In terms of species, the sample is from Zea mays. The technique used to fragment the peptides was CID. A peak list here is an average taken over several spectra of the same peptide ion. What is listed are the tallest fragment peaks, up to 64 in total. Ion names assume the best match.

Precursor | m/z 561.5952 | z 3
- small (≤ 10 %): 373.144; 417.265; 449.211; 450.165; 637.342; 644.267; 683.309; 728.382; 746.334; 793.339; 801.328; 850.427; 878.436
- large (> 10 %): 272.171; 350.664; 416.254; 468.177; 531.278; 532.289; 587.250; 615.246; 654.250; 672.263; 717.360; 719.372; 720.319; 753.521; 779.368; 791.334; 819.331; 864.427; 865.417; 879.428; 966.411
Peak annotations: 416.25 is y4, 531.28 is y5 +D, 717.36 is y6 +W, 864.43 is y7 +F, 468.18 is b5, 615.25 is b6 +F, 672.26 is b7 +G, 819.33 is b8 +F, 966.41 is b9 +F, 350.66 is y6-NH3++, 450.17 is b5-H2O, 654.25 is b7-H2O, 801.33 is b8-H2O, 587.25 is a6, 644.27 is a7, 791.33 is a8, 373.14 is int. WDA, 532.29 is y5 isotope, 865.42 is y7 isotope
Peptide candidates:
1. HDGSAFGFFWDAVAR: 99%
PTMs: none | Elemental formula: C79H103N21O21 | Explained intensity: 75% | Bonds covered: 7 of 14 | Stretches of unproven order: H1-A5, A12-R15